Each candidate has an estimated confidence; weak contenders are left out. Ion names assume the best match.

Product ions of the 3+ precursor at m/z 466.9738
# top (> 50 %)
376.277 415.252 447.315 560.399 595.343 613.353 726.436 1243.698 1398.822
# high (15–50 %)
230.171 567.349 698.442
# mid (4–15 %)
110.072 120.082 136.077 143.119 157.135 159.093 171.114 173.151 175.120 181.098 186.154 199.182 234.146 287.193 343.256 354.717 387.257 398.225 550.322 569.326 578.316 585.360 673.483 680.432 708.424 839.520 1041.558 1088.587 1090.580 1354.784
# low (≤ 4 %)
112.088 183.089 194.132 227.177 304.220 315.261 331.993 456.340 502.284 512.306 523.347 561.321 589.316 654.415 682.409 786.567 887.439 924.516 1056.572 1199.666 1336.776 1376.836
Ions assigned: int. LI-CO = 199.182, int. LI = 227.177, whole tag = 230.171, b1 = 287.193, y1 = 376.277, a2 = 387.257, b2-NH3 = 398.225, b2 = 415.252, y2 = 447.315, b3 = 512.306, y3 = 560.399, a4 = 585.360, b4-H2O = 595.343, b4 = 613.353, y4 = 673.483, a5 = 698.442, b5-H2O = 708.424, b5 = 726.436, y5 = 786.567, b6 = 839.520
Possible peptides:
  (tmt)-GQPTLILAK(tmt) [0.99]
Modifications: a TMT 6/10/11-plex tag on the N-terminus and a TMT 6/10/11-plex tag on K9 | Chemical formula: C59[13C]8H117N13[15N]2O16 | Precursor mass error: -1.1 ppm | Backbone bonds with an ion: 8 of 8 | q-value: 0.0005 | Protein match: Pyruvate dehydrogenase E1 component (pdhA, Q59097) | Residues: 387-395 | Observed mass: 1397.900 Da | Order not fixed by the main ion series: none

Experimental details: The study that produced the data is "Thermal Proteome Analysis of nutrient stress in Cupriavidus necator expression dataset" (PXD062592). The sample derives from Cupriavidus necator H16. Sample details: strain: H16; material: cells. The protease used was trypsin. These spectra were measured on Q Exactive. Peaks come from MaxQuant's processed lists, in which most multiply charged fragments are given as 1+.